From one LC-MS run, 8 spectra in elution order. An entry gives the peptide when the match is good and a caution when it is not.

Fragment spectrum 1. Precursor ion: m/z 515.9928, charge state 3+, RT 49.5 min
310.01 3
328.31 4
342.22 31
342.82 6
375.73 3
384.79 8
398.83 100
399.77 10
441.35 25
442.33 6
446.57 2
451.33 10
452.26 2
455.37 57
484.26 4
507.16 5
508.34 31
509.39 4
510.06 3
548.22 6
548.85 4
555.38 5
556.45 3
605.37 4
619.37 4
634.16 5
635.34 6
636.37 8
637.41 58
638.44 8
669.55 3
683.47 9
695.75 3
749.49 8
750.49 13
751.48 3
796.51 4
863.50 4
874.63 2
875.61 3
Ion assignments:
451.33: y1
508.34: y2
637.41: y3
750.49: y4
375.73: y4²⁺
863.50: y5
555.38: b2
683.47: b3
342.22: b3²⁺
796.51: b4
398.83: b4²⁺
455.37: b5²⁺
619.37: y3-H2O
452.26: y1 13C
509.39: y2 13C
638.44: y3 13C
751.48: y4 13C
Sequence: [TMTpro]-HLQLIEGK[TMTpro]
Est. probability: 99%

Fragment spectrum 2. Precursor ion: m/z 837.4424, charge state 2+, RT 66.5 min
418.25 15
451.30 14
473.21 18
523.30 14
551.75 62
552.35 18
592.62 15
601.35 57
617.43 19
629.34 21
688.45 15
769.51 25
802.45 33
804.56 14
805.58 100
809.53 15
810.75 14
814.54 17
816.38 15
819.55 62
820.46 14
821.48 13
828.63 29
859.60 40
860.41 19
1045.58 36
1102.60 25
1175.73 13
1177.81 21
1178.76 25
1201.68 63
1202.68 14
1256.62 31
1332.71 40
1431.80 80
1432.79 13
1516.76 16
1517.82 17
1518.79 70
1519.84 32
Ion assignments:
473.21: y4
629.34: y6
1256.62: y12
418.25: b1
617.43: b3
688.45: b4
802.45: b5
859.60: b6
1045.58: b7
1102.60: b8
1201.68: b9
1332.71: b10
1431.80: b11
1518.79: b12
828.63: precursor-H2O²⁺
860.41: b6 13C
1202.68: b9 13C
1432.79: b11 13C
1519.84: b12 13C
Sequence: [TMTpro]-LAQANGWGVMVSH
Est. probability: 99%

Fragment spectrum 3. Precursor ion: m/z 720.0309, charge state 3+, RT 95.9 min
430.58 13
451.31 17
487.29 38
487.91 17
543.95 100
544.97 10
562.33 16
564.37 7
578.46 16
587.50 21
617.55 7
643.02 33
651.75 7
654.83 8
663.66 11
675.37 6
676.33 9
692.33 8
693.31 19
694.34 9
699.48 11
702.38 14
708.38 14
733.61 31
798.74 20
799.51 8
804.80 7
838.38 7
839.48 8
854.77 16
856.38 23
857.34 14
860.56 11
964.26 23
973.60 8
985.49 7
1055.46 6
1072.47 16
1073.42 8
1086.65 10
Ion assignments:
562.33: y5
693.31: y6
856.38: y7
985.49: y8
1072.47: y9
617.55: b3
860.56: b5
973.60: b6
1086.65: b7
543.95: b7²⁺
587.50: b8²⁺
651.75: b9²⁺
733.61: b10²⁺
964.26: b14²⁺
675.37: y6-H2O
676.33: y6-NH3
838.38: y7-H2O
1055.46: y9-NH3
578.46: b8-H2O²⁺
643.02: b9-H2O²⁺
487.29: b2-NH3 or b6²⁺
694.34: y6 13C
857.34: y7 13C
1073.42: y9 13C
Sequence: [TMTpro]-QALQDLLSEYMNN[Deamidated]TGR
Est. probability: 60%
Next best: [TMTpro]-QALQDLLSEYMN[Deamidated]NTGR (30%)
Positional isomers that this scan does not fully resolve.

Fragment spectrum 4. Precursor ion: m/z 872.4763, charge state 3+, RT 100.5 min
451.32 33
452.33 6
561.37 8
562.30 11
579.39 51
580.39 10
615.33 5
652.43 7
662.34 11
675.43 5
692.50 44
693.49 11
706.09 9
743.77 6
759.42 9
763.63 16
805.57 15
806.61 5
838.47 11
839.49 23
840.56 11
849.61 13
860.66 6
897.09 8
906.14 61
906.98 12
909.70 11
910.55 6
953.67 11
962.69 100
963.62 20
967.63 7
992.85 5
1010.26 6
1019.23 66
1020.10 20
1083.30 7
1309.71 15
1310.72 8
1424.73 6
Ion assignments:
451.32: y1
579.39: y2
692.50: y3
805.57: y4
652.43: b3
838.47: b4
1309.71: b9
1424.73: b10
763.63: b11²⁺
849.61: b13²⁺
906.14: b14²⁺
962.69: b15²⁺
1019.23: b16²⁺
1083.30: b17²⁺
561.37: y2-H2O
562.30: y2-NH3
675.43: y3-NH3
897.09: b14-H2O²⁺
953.67: b15-H2O²⁺
1010.26: b16-H2O²⁺
452.33: y1 13C
580.39: y2 13C
693.49: y3 13C
806.61: y4 13C
1310.72: b9 13C
Sequence: [TMTpro]-SIFWADDGLDTGDLLLQK[TMTpro]
Est. probability: 99%

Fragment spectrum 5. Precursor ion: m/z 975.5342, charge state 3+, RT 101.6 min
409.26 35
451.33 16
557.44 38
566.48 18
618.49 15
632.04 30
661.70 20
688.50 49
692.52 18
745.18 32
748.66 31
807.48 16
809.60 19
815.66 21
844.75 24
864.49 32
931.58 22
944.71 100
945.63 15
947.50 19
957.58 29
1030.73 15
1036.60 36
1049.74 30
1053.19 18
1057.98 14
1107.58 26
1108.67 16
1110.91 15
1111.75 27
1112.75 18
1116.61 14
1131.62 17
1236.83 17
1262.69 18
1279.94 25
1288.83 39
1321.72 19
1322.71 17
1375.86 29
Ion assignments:
409.26: y3
807.48: y7
864.49: y8
1036.60: y10
1107.58: y11
931.58: b6
1131.62: b8
566.48: b8²⁺
1262.69: b9
1375.86: b10
745.18: b11²⁺
809.60: b12²⁺
944.71: b15²⁺
1030.73: b17²⁺
947.50: y9-H2O
618.49: b3 or y12²⁺
1108.67: y11 13C
Sequence: [TMTpro]-LISPESTVMLLEAQAATGGIIDPHR picked at isotope +1
Est. probability: 90%

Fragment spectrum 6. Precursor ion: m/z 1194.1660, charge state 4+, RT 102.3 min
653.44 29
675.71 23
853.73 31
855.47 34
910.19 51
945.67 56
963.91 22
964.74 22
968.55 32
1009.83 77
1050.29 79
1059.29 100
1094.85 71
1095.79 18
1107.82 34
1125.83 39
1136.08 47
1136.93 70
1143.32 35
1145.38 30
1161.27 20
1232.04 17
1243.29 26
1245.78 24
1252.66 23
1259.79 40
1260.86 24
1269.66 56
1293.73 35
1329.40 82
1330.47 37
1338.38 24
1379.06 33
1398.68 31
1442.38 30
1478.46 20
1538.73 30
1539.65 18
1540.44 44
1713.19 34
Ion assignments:
653.44: y3
855.47: y5
968.55: y6
1252.66: y9
963.91: y12²⁺
1107.82: y15²⁺
1143.32: y16²⁺
1243.29: y18²⁺
1293.73: y19²⁺
1329.40: y20²⁺
1379.06: y21²⁺
1478.46: y23²⁺
853.73: b10²⁺
910.19: b11²⁺
945.67: b12²⁺
1009.83: b13²⁺
1059.29: b14²⁺
1094.85: b15²⁺
1145.38: b16²⁺
1338.38: b20²⁺
1232.04: b27³⁺
1269.66: b28³⁺
Sequence: [TMTpro]-QSK[TMTpro]PVTTPEEIAQVATISAN[Deamidated]GDK[TMTpro]EIGNIISDAMK[TMTpro]
Est. probability: 90%

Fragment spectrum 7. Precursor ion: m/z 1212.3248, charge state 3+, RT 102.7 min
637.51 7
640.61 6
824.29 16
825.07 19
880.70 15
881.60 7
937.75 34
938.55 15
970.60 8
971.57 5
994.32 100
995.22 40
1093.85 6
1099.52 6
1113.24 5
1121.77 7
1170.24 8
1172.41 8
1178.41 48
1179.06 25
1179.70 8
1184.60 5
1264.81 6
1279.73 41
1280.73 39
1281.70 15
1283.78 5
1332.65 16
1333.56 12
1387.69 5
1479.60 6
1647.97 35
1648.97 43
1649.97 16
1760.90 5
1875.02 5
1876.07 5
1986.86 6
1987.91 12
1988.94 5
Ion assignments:
1648.97: y12
825.07: y12²⁺
637.51: b9²⁺
824.29: b12²⁺
880.70: b13²⁺
937.75: b14²⁺
1986.86: b15
994.32: b15²⁺
1121.77: b18²⁺
1178.41: b19²⁺
1332.65: b22²⁺
1184.60: b8-H2O
1649.97: y12 13C
Sequence: [TMTpro]-HLEGMSDQAIMELNLPTGIPIVYELN[Deamidated]K[TMTpro]
Est. probability: 45%
Next best: [TMTpro]-HLEGMSDQAIMELN[Deamidated]LPTGIPIVYELNK[TMTpro] (35%); [TMTpro]-HLEGMSDQAIMELNLPTGIPIVYELNK[TMTpro] picked at isotope +1 (5%)
The 1 Da shift has two readings: isotope or deamidation.

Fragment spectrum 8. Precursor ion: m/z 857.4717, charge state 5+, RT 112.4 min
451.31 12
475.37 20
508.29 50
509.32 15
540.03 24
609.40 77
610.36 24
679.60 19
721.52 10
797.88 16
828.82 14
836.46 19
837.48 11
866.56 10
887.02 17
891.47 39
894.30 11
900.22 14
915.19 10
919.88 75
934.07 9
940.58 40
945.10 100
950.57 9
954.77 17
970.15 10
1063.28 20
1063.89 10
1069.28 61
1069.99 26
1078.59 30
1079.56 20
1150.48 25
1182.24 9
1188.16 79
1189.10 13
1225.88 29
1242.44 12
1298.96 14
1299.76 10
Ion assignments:
451.31: y1
508.29: y2
609.40: y3
1225.88: y18²⁺
475.37: b2
721.52: b4
836.46: b5
1078.59: b7
509.32: y2 13C
610.36: y3 13C
837.48: b5 13C
1079.56: b7 13C
Sequence: [TMTpro]-AVFVDLEPTVIDEVRTGTYRQ[Deamidated]LFHPEQLITGK[TMTpro] picked at isotope +2
Est. probability: 30%
Next best: [TMTpro]-AVFVDLEPTVIDEVRTGTYRQLFHPEQLITGK[TMTpro] picked at isotope +3 (30%); [TMTpro]-AVFVDLEPTVIDEVRTGTYRQLFHPEQ[Deamidated]LITGK[TMTpro] picked at isotope +2 (25%)
The 1 Da shift has two readings: isotope or deamidation.

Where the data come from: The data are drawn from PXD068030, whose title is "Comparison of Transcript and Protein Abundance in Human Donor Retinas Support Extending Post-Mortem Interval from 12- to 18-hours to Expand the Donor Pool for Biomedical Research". The biological source of the sample is Homo sapiens. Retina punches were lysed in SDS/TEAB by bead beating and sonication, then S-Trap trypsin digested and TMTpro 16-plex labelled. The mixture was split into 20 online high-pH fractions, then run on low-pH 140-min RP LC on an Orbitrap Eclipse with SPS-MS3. Recorded for this sample: material: retina (macular punch inferior to fovea); mixed in multiplex: post-mortem interval 12 h and 18 h, 7 donors; fraction: high pH fraction 30% acetonitrile. The peptides come from proteins digested with trypsin. Fragmentation: CID; instrument: Orbitrap Eclipse. Expect fragment mass errors of up to 0.5 m/z.